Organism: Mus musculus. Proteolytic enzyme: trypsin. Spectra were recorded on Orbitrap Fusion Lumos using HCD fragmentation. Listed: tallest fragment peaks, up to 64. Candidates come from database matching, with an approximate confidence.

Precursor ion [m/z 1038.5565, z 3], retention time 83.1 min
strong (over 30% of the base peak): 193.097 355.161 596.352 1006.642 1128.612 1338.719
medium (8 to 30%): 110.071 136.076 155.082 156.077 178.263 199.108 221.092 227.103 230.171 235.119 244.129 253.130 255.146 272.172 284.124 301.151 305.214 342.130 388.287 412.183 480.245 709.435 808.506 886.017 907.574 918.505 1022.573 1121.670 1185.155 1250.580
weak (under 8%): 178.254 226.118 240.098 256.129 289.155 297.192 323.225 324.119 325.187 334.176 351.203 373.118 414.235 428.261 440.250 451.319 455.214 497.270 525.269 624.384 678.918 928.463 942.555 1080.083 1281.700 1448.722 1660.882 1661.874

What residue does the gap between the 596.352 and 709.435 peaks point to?
Between the peaks lies a gap of 113.083, matching leucine or isoleucine (L/I), for which the residue mass is 113.084.

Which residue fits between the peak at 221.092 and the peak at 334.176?
Gap 113.084: leucine or isoleucine (L/I), residue mass 113.084.

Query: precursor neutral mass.
First m/z − 1.00728, then × 3: 3112.648 Da.

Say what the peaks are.
136.076,immonium Y
155.082,int. GP
193.097,a_2
199.108,int. PE-CO
221.092,b_2
226.118,int. PAG
227.103,int. PE
255.146,y_2-NH3
272.172,y_2
284.124,int. GPE
305.214,tag ion
325.187,int. PAGV
334.176,b_3
355.161,int. PEQ
373.118,int. PDC[Carbamidomethyl]
412.183,int. GPEQ
428.261,y_4
596.352,y_6
709.435,y_7
808.506,y_8
886.017,y_14 2+
907.574,y_9
918.505,int. PDC[Carbamidomethyl]LK[TMTpro]
942.555,y_15 2+
1006.642,y_10
1022.573,y_16 2+
1080.083,y_17 2+
1121.670,y_11
1128.612,y_18 2+
1185.155,y_19 2+
1281.700,y_12
1338.719,y_13

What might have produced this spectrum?
GYLGPEQLPDC[Carbamidomethyl]LK[TMTpro]GC[Carbamidomethyl]DVVVIPAGVPR
Confidence: firm

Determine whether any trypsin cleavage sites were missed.
missed=1; after K13.

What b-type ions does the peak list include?
b2 and b3.